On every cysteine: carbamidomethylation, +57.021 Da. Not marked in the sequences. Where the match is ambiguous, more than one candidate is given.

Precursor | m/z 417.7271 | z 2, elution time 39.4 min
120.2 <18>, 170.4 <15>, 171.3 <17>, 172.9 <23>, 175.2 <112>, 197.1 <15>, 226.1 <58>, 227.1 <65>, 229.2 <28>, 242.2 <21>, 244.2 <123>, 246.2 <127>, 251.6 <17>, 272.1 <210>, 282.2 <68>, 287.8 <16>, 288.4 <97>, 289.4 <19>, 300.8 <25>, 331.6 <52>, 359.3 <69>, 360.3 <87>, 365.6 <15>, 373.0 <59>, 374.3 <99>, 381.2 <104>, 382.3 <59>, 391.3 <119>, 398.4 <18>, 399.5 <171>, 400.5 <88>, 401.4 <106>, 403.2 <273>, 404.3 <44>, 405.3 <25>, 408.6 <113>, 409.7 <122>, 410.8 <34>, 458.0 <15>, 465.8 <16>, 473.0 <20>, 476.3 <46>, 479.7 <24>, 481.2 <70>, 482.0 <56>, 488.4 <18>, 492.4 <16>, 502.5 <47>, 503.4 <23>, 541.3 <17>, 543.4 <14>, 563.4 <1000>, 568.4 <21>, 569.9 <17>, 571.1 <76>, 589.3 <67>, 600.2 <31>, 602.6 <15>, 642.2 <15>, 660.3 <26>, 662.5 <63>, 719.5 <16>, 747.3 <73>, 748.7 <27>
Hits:
1. N[Deamidated]GVFGLAR [secure]
Modifications: deamidation on N1; Chemical formula: C37H59N11O11; Calculated mass: 833.4396 Da; Intensity explained: 50%; Backbone bonds with an ion: 6 of 7; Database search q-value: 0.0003
Peak labels:
120.2 <18> [unassigned], 170.4 <15> [unassigned], 171.3 <17> [unassigned], 172.9 <23> [unassigned], 175.2 <112> [y1], 197.1 <15> [unassigned], 226.1 <58> [unassigned], 227.1 <65> [unassigned], 229.2 <28> [y2-NH3], 242.2 <21> [unassigned], 244.2 <123> [a3], 246.2 <127> [y2], 251.6 <17> [unassigned], 272.1 <210> [b3], 282.2 <68> [y5²⁺], 287.8 <16> [unassigned], 288.4 <97> [unassigned], 289.4 <19> [unassigned], 300.8 <25> [unassigned], 331.6 <52> [unassigned], 359.3 <69> [y3], 360.3 <87> [y7²⁺], 365.6 <15> [unassigned], 373.0 <59> [unassigned], 374.3 <99> [unassigned], 381.2 <104> [unassigned], 382.3 <59> [unassigned], 391.3 <119> [a4], 398.4 <18> [unassigned], 399.5 <171> [unassigned], 400.5 <88> [unassigned], 401.4 <106> [unassigned], 403.2 <273> [unassigned], 404.3 <44> [unassigned], 405.3 <25> [unassigned], 408.6 <113> [precursor-H2O²⁺], 409.7 <122> [unassigned], 410.8 <34> [unassigned], 458.0 <15> [unassigned], 465.8 <16> [unassigned], 473.0 <20> [unassigned], 476.3 <46> [b5], 479.7 <24> [unassigned], 481.2 <70> [unassigned], 482.0 <56> [unassigned], 488.4 <18> [unassigned], 492.4 <16> [unassigned], 502.5 <47> [unassigned], 503.4 <23> [unassigned], 541.3 <17> [unassigned], 543.4 <14> [unassigned], 563.4 <1000> [y5], 568.4 <21> [unassigned], 569.9 <17> [unassigned], 571.1 <76> [unassigned], 589.3 <67> [b6], 600.2 <31> [unassigned], 602.6 <15> [unassigned], 642.2 <15> [unassigned], 660.3 <26> [b7], 662.5 <63> [y6], 719.5 <16> [unassigned], 747.3 <73> [unassigned], 748.7 <27> [unassigned]

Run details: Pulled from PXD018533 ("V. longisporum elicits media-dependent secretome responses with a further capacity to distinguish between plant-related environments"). The sample is from Verticillium longisporum. The sample: strain: Vl43; material: culture supernatant (exoproteome); medium: simulated xylem medium; time: 4 days in test medium after 4 days pre-culture. The protein sample was treated with trypsin for digestion. Instrument: LTQ Orbitrap Velos (fragmentation by CID). MS2 resolution: low (0.5 m/z tolerance).